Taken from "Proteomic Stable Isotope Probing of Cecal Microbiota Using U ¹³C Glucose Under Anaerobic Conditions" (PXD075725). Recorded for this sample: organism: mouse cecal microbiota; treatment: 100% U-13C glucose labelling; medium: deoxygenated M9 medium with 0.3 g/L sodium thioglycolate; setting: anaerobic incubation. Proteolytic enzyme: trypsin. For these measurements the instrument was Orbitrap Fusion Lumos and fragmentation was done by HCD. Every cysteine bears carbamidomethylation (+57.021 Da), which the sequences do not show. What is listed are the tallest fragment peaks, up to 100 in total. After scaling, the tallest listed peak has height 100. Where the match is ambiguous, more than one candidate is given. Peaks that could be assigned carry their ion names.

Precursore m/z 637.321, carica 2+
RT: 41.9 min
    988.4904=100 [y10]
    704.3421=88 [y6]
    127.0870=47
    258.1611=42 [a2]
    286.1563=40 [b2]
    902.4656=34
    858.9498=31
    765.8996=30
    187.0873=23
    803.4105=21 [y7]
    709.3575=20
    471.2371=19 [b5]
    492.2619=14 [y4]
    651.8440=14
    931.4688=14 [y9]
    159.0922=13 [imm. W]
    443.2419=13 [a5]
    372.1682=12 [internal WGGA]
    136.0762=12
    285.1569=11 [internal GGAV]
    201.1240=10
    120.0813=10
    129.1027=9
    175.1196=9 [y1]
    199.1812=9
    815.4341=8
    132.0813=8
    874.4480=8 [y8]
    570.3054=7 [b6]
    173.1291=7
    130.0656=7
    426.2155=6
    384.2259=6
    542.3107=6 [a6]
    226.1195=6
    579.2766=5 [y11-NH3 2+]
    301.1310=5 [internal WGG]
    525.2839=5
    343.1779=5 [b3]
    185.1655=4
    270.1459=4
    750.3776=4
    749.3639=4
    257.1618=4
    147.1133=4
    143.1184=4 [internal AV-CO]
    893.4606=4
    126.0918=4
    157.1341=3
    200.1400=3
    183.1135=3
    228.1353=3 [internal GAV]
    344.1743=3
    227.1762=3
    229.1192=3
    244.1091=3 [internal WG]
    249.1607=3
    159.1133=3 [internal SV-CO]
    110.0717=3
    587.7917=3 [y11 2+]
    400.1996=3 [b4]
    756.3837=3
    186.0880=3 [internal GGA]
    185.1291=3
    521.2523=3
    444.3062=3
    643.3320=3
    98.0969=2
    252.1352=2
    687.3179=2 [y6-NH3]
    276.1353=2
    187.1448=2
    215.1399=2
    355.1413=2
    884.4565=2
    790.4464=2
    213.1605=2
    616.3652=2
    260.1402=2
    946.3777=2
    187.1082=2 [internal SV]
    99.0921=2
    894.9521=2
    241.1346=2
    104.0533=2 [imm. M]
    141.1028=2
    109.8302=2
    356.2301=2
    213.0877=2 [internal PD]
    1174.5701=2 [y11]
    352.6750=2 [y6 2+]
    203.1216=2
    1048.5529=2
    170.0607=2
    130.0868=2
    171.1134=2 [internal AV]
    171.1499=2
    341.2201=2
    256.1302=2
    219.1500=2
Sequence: VWGGAVPDSVMR 99%
Modifications: none; Cleavages seen: 8 of 11; Observed mass: 1272.627 Da; Residues whose order the peaks leave open: P7-D8, S9-M11